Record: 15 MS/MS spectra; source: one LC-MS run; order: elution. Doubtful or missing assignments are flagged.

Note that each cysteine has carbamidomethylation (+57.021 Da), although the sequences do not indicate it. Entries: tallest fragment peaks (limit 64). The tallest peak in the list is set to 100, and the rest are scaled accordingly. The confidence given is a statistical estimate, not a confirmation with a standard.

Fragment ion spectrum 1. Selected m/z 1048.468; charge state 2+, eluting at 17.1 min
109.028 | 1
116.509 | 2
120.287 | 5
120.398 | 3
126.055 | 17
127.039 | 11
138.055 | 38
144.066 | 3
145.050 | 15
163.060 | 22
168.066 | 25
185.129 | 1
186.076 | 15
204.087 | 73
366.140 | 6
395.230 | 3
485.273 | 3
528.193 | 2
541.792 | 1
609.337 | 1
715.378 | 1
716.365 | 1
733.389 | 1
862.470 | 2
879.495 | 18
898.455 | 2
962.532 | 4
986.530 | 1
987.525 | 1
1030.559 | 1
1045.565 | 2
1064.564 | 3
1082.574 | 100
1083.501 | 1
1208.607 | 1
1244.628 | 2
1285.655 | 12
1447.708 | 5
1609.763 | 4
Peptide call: LASN[Glycan:HexNAc2Hex5]VTFK 90%
Matched peaks: HexNAc fragment oxonium (138.055), HexNAc fragment oxonium (144.066), HexNAc-2H2O oxonium (168.066), b2+ (185.129), HexNAc-H2O oxonium (186.076), HexNAc oxonium (204.087), HexHexNAc oxonium (366.140), y3+ (395.230), b5+ (485.273), Hex2HexNAc oxonium (528.193), Y1++ (541.792), b7-H2O+ (715.378), b7-NH3+ (716.365), b7+ (733.389), Y0+ (879.495), Y1+ (1082.574), Y2+ (1285.655), Y3+ (1447.708), Y4+ (1609.763)

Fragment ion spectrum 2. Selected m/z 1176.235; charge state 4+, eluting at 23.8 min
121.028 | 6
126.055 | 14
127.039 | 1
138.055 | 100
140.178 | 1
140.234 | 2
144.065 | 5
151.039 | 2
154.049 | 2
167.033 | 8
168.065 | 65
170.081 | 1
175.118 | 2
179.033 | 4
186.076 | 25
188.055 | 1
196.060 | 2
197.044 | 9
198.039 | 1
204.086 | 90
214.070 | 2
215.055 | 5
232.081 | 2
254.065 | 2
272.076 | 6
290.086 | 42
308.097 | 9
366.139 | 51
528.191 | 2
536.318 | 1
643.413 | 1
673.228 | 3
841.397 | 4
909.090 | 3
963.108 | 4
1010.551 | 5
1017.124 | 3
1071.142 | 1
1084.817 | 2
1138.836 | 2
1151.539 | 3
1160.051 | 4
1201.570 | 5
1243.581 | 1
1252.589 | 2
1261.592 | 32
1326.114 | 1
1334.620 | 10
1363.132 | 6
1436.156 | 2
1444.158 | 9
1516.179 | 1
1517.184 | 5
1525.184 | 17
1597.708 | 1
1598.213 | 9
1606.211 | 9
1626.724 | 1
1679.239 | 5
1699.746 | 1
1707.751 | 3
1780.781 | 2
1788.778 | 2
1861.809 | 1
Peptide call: not identified

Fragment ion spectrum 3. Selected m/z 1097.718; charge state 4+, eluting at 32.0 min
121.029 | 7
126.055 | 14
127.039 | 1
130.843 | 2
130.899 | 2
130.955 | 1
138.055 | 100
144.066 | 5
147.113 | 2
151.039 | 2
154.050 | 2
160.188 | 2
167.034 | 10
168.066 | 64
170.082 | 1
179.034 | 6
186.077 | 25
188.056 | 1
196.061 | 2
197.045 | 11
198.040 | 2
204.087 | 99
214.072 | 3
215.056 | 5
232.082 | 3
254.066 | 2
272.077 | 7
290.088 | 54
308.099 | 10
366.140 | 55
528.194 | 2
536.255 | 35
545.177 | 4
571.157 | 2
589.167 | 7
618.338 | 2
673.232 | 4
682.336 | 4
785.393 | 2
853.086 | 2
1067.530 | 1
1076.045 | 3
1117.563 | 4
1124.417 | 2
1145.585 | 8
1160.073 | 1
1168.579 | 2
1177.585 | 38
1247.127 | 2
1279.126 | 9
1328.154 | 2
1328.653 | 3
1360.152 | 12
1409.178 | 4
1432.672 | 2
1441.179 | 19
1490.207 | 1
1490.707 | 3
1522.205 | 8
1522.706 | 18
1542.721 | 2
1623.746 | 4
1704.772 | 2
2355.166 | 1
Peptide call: unknown

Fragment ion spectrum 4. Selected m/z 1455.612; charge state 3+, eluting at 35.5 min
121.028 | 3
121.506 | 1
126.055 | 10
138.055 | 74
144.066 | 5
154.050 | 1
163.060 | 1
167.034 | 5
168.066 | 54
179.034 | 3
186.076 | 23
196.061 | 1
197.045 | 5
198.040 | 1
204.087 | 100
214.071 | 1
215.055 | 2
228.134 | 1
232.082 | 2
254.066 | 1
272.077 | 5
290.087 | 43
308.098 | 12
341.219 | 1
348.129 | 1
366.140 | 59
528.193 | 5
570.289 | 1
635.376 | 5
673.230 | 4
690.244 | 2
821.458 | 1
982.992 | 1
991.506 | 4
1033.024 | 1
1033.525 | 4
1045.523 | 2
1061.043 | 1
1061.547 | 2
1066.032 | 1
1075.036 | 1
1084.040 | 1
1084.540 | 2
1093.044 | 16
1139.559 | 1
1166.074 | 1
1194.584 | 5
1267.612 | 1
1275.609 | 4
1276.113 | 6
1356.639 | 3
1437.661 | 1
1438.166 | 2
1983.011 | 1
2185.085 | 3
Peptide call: NLINDYVSN[Glycan:HexNAc4Hex5Fuc1NeuGc2]QTQGM[Oxidation]IKK 90%
Matched peaks: HexNAc fragment oxonium (138.055), HexNAc fragment oxonium (144.066), HexNAc-2H2O oxonium (168.066), HexNAc-H2O oxonium (186.076), HexNAc oxonium (204.087), b2+ (228.134), NeuGc-H2O oxonium (290.087), NeuGc oxonium (308.098), b3+ (341.219), HexHexNAc oxonium (366.140), Hex2HexNAc oxonium (528.193), b5+ (570.289), y7+ (821.458), Y0++ (991.506), Y1++ (1093.044), Y1+Fuc++ (1166.074), Y2++ (1194.584), Y2+Fuc++ (1267.612), Y3++ (1275.609), Y3++ isotope (1276.113), Y4++ (1356.639), Y5++ (1437.661), Y5++ isotope (1438.166), Y1+ (2185.085)

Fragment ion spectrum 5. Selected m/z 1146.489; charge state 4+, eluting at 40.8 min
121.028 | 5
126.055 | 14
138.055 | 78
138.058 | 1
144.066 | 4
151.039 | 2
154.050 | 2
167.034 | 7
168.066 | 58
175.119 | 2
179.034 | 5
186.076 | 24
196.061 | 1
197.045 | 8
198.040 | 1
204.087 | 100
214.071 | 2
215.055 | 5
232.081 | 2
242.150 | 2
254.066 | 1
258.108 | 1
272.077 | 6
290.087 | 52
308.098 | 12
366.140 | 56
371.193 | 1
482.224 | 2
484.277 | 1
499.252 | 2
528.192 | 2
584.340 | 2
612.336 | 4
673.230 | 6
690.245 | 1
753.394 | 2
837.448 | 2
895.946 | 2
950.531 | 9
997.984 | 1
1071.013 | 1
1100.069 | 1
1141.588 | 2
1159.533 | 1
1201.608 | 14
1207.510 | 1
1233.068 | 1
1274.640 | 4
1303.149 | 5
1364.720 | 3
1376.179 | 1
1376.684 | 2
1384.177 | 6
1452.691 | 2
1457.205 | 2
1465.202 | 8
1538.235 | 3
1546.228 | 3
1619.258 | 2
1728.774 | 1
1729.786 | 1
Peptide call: LQEGALPQLPPGYPPHSGAN[Glycan:HexNAc4Hex5Fuc1NeuGc2]R with an M+1 precursor 90%
Matched peaks: HexNAc fragment oxonium (138.055), HexNAc fragment oxonium (144.066), HexNAc-2H2O oxonium (168.066), y1+ (175.119), HexNAc-H2O oxonium (186.076), HexNAc oxonium (204.087), b2+ (242.150), internal QE (258.108), NeuGc-H2O oxonium (290.087), NeuGc oxonium (308.098), HexHexNAc oxonium (366.140), b3+ (371.193), b5-NH3+ (482.224), b5+ (499.252), Hex2HexNAc oxonium (528.192), a6+ (584.340), b6+ (612.336), b8+ (837.448), b9+ (950.531), Y0++ (1100.069), Y1++ (1201.608), Y1+Fuc++ (1274.640), Y2++ (1303.149), b13+ (1364.720), Y2+Fuc++ (1376.179), Y2+Fuc++ isotope (1376.684), Y3++ (1384.177), Y4++ (1465.202), Y5++ (1546.228)

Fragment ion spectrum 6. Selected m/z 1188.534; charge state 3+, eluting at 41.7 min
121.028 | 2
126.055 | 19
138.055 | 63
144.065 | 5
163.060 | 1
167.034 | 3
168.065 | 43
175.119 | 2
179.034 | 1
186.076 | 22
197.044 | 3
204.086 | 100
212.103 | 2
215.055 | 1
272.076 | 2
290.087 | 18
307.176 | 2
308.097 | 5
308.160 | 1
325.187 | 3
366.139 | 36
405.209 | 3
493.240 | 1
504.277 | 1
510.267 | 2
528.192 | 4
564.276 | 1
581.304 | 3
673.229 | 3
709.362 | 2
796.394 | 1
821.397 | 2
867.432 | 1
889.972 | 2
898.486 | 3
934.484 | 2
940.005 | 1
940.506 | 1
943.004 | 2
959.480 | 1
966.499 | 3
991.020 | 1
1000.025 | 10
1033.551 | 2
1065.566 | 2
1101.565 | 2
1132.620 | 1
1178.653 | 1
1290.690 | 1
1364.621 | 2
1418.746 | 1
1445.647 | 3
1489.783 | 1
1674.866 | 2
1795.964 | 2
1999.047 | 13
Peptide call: NPLGQAQSAVVIN[Glycan:HexNAc4Hex4NeuGc1]VTER 90%
Matched peaks: HexNAc fragment oxonium (138.055), HexNAc fragment oxonium (144.065), HexNAc-2H2O oxonium (168.065), y1+ (175.119), HexNAc-H2O oxonium (186.076), HexNAc oxonium (204.086), b2+ (212.103), NeuGc-H2O oxonium (290.087), b3-H2O+ (307.176), NeuGc oxonium (308.097), b3-NH3+ (308.160), b3+ (325.187), HexHexNAc oxonium (366.139), y3+ (405.209), b5-NH3+ (493.240), y4+ (504.277), b5+ (510.267), Hex2HexNAc oxonium (528.192), b6-NH3+ (564.276), b6+ (581.304), b7+ (709.362), b8+ (796.394), b9+ (867.432), Y0++ (898.486), b10+ (966.499), Y1++ (1000.025), b11+ (1065.566), Y2++ (1101.565), b12+ (1178.653), Y0+ (1795.964), Y1+ (1999.047)

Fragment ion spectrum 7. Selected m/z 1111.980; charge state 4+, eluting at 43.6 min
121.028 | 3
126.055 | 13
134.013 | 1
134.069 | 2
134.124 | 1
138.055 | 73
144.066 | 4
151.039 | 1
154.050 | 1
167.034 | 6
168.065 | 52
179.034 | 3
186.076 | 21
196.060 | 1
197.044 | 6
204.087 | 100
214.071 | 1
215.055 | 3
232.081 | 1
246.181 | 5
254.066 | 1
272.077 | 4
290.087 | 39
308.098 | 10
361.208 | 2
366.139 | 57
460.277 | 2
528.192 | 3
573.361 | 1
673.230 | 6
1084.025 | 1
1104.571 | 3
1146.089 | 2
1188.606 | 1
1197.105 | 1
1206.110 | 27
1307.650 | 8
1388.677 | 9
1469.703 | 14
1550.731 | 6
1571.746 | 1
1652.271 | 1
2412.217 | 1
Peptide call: IN[Glycan:HexNAc4Hex5NeuGc2]VSYTGERPSSNMVIVDVK 90%
Matched peaks: HexNAc fragment oxonium (138.055), HexNAc fragment oxonium (144.066), HexNAc-2H2O oxonium (168.065), HexNAc-H2O oxonium (186.076), HexNAc oxonium (204.087), y2+ (246.181), NeuGc-H2O oxonium (290.087), NeuGc oxonium (308.098), y3+ (361.208), HexHexNAc oxonium (366.139), y4+ (460.277), Hex2HexNAc oxonium (528.192), y5+ (573.361), Y0++ (1104.571), Y1++ (1206.110), Y2++ (1307.650), Y3++ (1388.677), Y4++ (1469.703), Y5++ (1550.731)

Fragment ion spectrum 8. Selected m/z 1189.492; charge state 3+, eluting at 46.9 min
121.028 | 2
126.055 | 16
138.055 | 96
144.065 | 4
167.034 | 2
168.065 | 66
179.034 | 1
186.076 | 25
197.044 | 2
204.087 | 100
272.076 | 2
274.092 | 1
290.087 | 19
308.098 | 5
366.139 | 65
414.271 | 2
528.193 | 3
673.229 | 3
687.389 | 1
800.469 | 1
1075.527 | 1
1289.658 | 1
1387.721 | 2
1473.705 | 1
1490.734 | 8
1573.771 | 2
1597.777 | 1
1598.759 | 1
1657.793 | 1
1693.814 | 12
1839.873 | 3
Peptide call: N[Glycan:HexNAc4Hex5Fuc1NeuGc1]STLCDLCIGPLK 90%
Matched peaks: HexNAc fragment oxonium (138.055), HexNAc fragment oxonium (144.065), HexNAc-2H2O oxonium (168.065), HexNAc-H2O oxonium (186.076), HexNAc oxonium (204.087), NeuGc-H2O oxonium (290.087), NeuGc oxonium (308.098), HexHexNAc oxonium (366.139), y4+ (414.271), Hex2HexNAc oxonium (528.193), y6+ (687.389), y7+ (800.469), y9+ (1075.527), y11+ (1289.658), Y0+ (1490.734), Y1+ (1693.814), Y1+Fuc+ (1839.873)

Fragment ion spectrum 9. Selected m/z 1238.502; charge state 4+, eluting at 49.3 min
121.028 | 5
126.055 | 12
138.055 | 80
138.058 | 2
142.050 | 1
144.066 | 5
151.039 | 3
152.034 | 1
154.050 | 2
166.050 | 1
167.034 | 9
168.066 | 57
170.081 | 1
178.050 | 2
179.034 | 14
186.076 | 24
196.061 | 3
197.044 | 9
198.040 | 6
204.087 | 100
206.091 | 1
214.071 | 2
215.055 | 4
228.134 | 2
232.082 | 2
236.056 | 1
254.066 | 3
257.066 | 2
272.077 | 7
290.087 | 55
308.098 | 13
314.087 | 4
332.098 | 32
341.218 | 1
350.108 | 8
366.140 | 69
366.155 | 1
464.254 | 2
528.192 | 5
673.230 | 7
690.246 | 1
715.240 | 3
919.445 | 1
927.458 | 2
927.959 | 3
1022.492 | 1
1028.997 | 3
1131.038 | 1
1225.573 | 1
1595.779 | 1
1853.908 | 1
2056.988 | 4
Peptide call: NLINDYVSNQTQGM[Oxidation]IK carrying about 3097 Da of N-glycan of unsettled composition 90%
Matched peaks: HexNAc fragment oxonium (138.055), HexNAc fragment oxonium (144.066), HexNAc-2H2O oxonium (168.066), HexNAc-H2O oxonium (186.076), HexNAc oxonium (204.087), b2+ (228.134), b3+ (341.218), HexHexNAc oxonium (366.140), y4+ (464.254), Hex2HexNAc oxonium (528.192), b8+ (919.445), Y0++ (927.458), Y0++ isotope (927.959), y9+ (1022.492), Y1++ (1028.997), Y0+ (1853.908), Y1+ (2056.988)

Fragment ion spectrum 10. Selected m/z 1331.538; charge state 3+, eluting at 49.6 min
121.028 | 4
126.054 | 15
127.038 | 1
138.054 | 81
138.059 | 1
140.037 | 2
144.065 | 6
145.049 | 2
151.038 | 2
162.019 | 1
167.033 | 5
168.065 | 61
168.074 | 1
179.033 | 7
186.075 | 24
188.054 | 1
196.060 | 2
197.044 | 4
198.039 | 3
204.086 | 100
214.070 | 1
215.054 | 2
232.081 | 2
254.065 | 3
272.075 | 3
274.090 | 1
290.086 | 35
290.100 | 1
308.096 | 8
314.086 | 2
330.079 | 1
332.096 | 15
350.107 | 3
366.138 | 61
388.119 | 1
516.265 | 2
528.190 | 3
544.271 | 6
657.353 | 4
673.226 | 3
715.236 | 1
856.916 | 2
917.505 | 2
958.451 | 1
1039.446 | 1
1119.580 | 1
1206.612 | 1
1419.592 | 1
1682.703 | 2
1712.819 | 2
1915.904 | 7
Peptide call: YTGN[Glycan:HexNAc5Hex4NeuGc2]ASAMFILPDQGK with an M+2 precursor 90%
Matched peaks: HexNAc fragment oxonium (138.054), HexNAc fragment oxonium (144.065), HexNAc-2H2O oxonium (168.065), HexNAc-H2O oxonium (186.075), HexNAc oxonium (204.086), NeuGc-H2O oxonium (290.086), NeuGc oxonium (308.096), HexHexNAc oxonium (366.138), y9-NH3++ (516.265), Hex2HexNAc oxonium (528.190), y5+ (544.271), y6+ (657.353), Y0++ (856.916), y8+ (917.505), Y1++ (958.451), b10-NH3+ (1039.446), y10+ (1119.580), y11+ (1206.612), Y0+ (1712.819), Y1+ (1915.904)

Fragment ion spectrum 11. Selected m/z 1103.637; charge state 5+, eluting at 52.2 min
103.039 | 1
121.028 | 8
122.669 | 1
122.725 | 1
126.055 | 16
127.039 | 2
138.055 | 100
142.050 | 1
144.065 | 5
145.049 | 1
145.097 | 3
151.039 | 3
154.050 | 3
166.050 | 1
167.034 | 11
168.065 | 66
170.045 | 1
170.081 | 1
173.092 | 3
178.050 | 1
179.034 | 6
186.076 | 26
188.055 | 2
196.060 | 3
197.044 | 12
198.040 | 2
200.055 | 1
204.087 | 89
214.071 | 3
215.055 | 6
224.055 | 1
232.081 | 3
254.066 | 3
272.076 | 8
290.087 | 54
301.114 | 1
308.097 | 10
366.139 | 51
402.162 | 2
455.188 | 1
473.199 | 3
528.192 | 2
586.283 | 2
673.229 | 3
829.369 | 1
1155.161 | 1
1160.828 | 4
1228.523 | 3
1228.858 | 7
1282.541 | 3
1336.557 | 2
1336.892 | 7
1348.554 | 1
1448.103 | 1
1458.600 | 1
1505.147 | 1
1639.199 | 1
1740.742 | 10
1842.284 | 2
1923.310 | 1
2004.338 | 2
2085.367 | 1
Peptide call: TANDAIQDMLCDMEGLPQKHN[Glycan:HexNAc4Hex5NeuGc2]FSHCCGK 90%
Matched peaks: HexNAc fragment oxonium (138.055), HexNAc fragment oxonium (144.065), a2+ (145.097), HexNAc-2H2O oxonium (168.065), b2+ (173.092), HexNAc-H2O oxonium (186.076), HexNAc oxonium (204.087), NeuGc-H2O oxonium (290.087), internal AND (301.114), NeuGc oxonium (308.097), HexHexNAc oxonium (366.139), b4+ (402.162), b5-H2O+ (455.188), b5+ (473.199), Hex2HexNAc oxonium (528.192), b6+ (586.283), b8+ (829.369), Y1+++ (1160.828), Y2+++ (1228.523), Y2+++ isotope (1228.858), y21++ (1282.541), Y4+++ (1336.557), Y4+++ isotope (1336.892), b12+ (1348.554), Y0++ (1639.199), Y1++ (1740.742), Y2++ (1842.284), Y3++ (1923.310), Y4++ (2004.338), Y5++ (2085.367)

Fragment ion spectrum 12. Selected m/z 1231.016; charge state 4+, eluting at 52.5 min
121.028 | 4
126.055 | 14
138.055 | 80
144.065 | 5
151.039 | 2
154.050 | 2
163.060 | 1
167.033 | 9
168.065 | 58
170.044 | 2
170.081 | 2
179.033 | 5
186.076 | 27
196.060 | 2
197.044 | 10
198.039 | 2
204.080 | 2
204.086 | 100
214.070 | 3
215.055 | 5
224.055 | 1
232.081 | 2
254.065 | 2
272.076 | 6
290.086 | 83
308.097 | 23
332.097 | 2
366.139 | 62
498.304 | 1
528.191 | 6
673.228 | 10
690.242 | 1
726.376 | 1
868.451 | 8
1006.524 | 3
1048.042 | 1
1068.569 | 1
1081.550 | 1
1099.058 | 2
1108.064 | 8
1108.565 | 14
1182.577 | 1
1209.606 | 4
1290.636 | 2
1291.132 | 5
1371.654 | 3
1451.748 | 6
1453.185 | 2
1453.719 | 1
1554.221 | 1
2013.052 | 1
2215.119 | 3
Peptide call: VN[Glycan:HexNAc5Hex6NeuGc3]LSFPSAQSLPASDTHLK 90%
Matched peaks: HexNAc fragment oxonium (138.055), HexNAc fragment oxonium (144.065), HexNAc-2H2O oxonium (168.065), HexNAc-H2O oxonium (186.076), HexNAc oxonium (204.086), NeuGc-H2O oxonium (290.086), NeuGc oxonium (308.097), HexHexNAc oxonium (366.139), y4+ (498.304), Hex2HexNAc oxonium (528.191), y14++ (726.376), y8+ (868.451), Y0++ (1006.524), y10+ (1068.569), Y1++ (1108.064), Y1++ isotope (1108.565), Y2++ (1209.606), Y3++ (1290.636), Y3++ isotope (1291.132), Y4++ (1371.654), y14+ (1451.748), Y1+ (2215.119)

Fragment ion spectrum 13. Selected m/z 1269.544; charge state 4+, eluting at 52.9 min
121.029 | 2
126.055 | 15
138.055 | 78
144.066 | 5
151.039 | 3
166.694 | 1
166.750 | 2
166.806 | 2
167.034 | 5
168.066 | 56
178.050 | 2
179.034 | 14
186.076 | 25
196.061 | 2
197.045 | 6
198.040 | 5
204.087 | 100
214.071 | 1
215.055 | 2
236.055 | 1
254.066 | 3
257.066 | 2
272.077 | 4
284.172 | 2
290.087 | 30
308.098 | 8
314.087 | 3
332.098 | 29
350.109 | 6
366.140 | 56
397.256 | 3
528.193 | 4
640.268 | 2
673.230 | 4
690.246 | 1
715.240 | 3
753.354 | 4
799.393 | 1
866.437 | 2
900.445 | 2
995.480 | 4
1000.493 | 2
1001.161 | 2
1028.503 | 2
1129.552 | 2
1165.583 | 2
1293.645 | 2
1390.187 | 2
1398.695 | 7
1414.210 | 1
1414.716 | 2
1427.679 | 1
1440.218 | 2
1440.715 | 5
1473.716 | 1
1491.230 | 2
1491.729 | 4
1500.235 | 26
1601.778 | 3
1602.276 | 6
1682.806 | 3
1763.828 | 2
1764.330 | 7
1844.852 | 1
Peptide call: GDTHTQILEGLQFN[Glycan:HexNAc5Hex4NeuGc2]LTQTSEADIHK with an M+1 precursor 90%
Matched peaks: HexNAc fragment oxonium (138.055), HexNAc fragment oxonium (144.066), HexNAc-2H2O oxonium (168.066), HexNAc-H2O oxonium (186.076), HexNAc oxonium (204.087), y2+ (284.172), NeuGc-H2O oxonium (290.087), NeuGc oxonium (308.098), HexHexNAc oxonium (366.140), y3+ (397.256), Hex2HexNAc oxonium (528.193), b6+ (640.268), b7+ (753.354), y7+ (799.393), b8+ (866.437), y8+ (900.445), b9+ (995.480), Y1+++ (1000.493), y9+ (1028.503), y10+ (1129.552), b11+ (1165.583), b12+ (1293.645), Y0++ (1398.695), b13+ (1440.715), Y1++ (1500.235), Y2++ (1601.778), Y2++ isotope (1602.276), Y3++ (1682.806), Y4++ (1763.828), Y4++ isotope (1764.330), Y5++ (1844.852)

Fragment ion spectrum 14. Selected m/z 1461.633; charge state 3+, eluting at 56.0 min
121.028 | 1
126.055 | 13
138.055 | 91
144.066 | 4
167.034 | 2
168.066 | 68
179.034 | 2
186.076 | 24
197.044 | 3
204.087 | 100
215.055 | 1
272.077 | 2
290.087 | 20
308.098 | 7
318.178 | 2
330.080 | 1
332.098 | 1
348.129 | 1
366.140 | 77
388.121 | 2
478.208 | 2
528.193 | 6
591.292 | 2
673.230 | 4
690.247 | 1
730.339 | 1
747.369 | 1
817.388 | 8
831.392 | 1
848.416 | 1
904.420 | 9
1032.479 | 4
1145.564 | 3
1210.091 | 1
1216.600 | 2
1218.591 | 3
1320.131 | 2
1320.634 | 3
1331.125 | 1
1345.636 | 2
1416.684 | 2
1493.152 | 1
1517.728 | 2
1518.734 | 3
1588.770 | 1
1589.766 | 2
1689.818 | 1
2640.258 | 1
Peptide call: SLGEVNFTATAEALQSPELCGNK with an N-glycan of about 1947 Da, composition not settled 90%
Matched peaks: HexNAc fragment oxonium (138.055), HexNAc fragment oxonium (144.066), HexNAc-2H2O oxonium (168.066), HexNAc-H2O oxonium (186.076), HexNAc oxonium (204.087), y3+ (318.178), HexHexNAc oxonium (366.140), y4+ (478.208), Hex2HexNAc oxonium (528.193), y5+ (591.292), b7-NH3+ (730.339), b7+ (747.369), y7+ (817.388), b8-NH3+ (831.392), b8+ (848.416), y8+ (904.420), y9+ (1032.479), y10+ (1145.564), y11+ (1216.600), Y0++ (1218.591), Y1++ (1320.131), Y1++ isotope (1320.634), y12+ (1345.636), y13+ (1416.684), y14+ (1517.728), y14+ isotope (1518.734), y15+ (1588.770), y15+ isotope (1589.766), y16+ (1689.818)

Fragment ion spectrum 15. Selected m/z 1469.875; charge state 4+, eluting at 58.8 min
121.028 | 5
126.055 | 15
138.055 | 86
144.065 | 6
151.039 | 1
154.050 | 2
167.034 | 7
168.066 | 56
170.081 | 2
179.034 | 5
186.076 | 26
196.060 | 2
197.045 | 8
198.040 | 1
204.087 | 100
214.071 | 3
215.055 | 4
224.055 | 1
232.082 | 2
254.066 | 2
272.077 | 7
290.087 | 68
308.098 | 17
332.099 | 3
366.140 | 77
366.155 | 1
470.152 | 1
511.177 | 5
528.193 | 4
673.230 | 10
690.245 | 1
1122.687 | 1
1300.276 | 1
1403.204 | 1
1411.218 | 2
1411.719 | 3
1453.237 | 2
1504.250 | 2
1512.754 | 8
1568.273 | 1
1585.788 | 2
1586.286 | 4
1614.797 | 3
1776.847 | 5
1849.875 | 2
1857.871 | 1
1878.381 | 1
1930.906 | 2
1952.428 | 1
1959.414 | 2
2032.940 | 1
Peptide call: no reliable match

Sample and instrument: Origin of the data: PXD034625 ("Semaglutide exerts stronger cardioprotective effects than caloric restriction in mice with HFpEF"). Organism of origin: Mus musculus. Aged female mice were fed a high-fat diet with angiotensin II infusion to model HFpEF, then treated with semaglutide, vehicle or pair feeding, and compared with chow controls. Left ventricle and plasma proteomes were measured. Digest: trypsin. The data were collected using HCD fragmentation.